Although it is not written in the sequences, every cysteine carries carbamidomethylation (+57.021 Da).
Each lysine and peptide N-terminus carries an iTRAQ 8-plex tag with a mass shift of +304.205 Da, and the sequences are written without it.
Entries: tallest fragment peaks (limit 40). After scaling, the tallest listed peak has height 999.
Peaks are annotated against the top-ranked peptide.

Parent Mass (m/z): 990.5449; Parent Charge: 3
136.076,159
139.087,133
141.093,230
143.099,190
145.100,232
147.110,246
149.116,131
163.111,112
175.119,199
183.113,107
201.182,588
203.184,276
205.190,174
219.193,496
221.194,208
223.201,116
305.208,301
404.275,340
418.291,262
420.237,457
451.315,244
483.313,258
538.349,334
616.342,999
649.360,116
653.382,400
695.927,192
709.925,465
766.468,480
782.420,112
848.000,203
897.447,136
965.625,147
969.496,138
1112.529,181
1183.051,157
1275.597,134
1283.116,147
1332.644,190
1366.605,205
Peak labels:
y1 +K 451.32
y2 +S 538.35
y3 +D 653.38
y4 +E 782.42
y5 +D 897.45
y7 +SQ 1112.53
y8 +Y 1275.60
b1 +D 420.24
b3 +LK 965.63
b3^2 483.31
b7^2 709.93
b8^2 +L 766.47
b9^2 +Y 848.00
Y immonium 136.08
Assignment: DLKPENLLYYSQDEDSK (90%)
Formula: C111[13C]21H209N30[15N]3O43
Mass error: +11.1 ppm
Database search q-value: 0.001
Stretches of unproven order: L2-K3, P4-L7, S11-Q12

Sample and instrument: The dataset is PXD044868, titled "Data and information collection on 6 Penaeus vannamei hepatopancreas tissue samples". Source organism: Penaeus vannamei. Recorded for this sample: material: hepatopancreas; treatment: white spot syndrome virus infection; time: 12 h post infection. Digestion protease: trypsin. These spectra were measured on Q Exactive HF.